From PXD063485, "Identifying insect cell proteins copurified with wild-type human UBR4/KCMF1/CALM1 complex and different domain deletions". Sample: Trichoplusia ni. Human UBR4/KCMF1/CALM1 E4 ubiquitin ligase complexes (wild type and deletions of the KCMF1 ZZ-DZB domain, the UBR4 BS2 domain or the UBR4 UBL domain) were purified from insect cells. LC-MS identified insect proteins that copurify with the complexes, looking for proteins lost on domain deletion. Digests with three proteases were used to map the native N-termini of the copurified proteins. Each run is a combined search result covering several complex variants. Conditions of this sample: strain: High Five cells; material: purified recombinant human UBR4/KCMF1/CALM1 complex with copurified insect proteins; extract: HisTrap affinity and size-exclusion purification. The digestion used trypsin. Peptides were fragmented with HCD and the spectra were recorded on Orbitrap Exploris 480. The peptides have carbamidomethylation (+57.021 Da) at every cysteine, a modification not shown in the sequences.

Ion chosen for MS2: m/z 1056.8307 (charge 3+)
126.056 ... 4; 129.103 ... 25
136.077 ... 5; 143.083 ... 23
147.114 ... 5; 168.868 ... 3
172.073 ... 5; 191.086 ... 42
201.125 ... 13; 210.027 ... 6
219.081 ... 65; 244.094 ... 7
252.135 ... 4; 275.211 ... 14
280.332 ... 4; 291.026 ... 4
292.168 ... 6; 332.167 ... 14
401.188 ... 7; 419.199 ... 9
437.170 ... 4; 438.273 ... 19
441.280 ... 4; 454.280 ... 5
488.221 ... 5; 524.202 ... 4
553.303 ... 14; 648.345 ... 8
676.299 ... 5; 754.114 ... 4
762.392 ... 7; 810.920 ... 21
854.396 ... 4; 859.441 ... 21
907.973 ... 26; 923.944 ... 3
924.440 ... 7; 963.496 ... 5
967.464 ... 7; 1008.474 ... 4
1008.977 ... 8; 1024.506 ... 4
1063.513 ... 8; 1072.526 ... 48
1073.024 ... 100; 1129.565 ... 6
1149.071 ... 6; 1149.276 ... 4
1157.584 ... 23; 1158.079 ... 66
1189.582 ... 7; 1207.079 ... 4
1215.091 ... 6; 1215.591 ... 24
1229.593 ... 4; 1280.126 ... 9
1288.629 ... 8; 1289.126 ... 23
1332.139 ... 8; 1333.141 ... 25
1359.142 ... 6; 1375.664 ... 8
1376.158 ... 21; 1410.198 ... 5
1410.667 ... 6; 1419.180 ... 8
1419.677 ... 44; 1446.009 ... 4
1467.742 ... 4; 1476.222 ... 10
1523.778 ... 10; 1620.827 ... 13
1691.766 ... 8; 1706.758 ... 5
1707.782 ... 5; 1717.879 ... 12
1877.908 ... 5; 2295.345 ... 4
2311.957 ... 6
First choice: SMISSSFN[Deamidated]GLPLSRPNYGSTGSSATDDYKK
Conf.: tentative, 45%
Also possible: SMISSSFNGLPLSRPN[Deamidated]YGSTGSSATDDYKK (doubtful, 35%)
Peak assignments under the best match:
mz,ion
129.103,y1-H2O+
136.077,Imm-Y
147.114,y1+
191.086,a2+
219.081,b2+
275.211,y2+
332.167,b3+
401.188,b4-H2O+
419.199,b4+
437.170,internal SSFN[Deamidated]
438.273,y3+
454.280,internal PLSR
488.221,b5-H2O+
553.303,y4+
923.944,y17++
924.440,y17++ iso1
967.464,y18++
1063.513,y20-H2O++
1072.526,y20++
1073.024,y20++ iso1
1149.071,y22-NH3++
1157.584,y22++
1215.091,y23++
1280.126,y24-NH3++
1288.629,y24++
1332.139,y25++
1375.664,y26++
1376.158,y26++ iso1
1410.667,y27-NH3++
1419.180,y27++